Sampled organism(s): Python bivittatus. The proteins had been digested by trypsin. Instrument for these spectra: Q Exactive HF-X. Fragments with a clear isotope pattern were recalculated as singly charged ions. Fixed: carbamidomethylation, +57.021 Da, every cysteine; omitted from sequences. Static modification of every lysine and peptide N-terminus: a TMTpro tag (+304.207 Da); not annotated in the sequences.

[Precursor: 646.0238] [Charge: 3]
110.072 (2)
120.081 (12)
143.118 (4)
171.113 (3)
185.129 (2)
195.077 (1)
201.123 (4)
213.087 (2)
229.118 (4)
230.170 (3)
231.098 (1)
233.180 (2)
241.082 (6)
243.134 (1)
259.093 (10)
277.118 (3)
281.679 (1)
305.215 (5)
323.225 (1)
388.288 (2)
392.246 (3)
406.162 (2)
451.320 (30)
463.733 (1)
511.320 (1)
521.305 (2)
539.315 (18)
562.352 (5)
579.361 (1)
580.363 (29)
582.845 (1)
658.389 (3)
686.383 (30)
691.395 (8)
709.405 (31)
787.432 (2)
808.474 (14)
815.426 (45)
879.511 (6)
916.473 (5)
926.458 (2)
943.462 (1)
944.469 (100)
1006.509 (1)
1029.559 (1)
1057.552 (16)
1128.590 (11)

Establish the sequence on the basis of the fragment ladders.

A neutral mass of 1935.050 Da follows from the precursor at m/z 646.0238 with charge 3+.

y series, C-terminal residue first, counted from water plus a proton (19.018):
y1 451.320: +432.302 = K(+304.21)
y2 580.363: +129.043 = E
y3 709.405: +129.042 = E
y4 808.474: +99.069 = V
y5 879.511: +71.037 = A
Subtract the last y ion from the whole peptide (MH+): 1056.55 = a stretch that the mass alone does not identify

b ladder (N-terminus first), start = proton (1.007):
b1 392.246: +391.239 = S with the terminal +304.21
b2 539.315: +147.069 = F
b3 686.383: +147.068 = F
b4 815.426: +129.043 = E
b5 944.469: +129.043 = E
b6 1057.552: +113.083 = L/I
b7 1128.590: +71.038 = A

The peptide assignment is SFFEELAVEEK, for which the calculated mass is 1935.049 Da. The steps do not tell L from I, so the letters chosen there are not shown by the ladders.

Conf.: very high
Fragment matches:
451.320: y1
580.363: y2
709.405: y3
808.474: y4
879.511: y5
392.246: b1
539.315: b2
686.383: b3
815.426: b4
944.469: b5
1057.552: b6
1128.590: b7
562.352: y2-H2O
281.679: y2-H2O^2
691.395: y3-H2O
521.305: b2-H2O
926.458: b5-H2O
511.320: a2
658.389: a3
787.432: a4
916.473: a5
1029.559: a6
143.118: int AV-CO
171.113: int AV
185.129: int LA
201.123: int VE-CO
229.118: int VE
231.098: int EE-CO
241.082: int EE-H2O
243.134: int EL
259.093: int EE
277.118: int FE
406.162: int FEE
120.081: F immonium
305.215: whole tag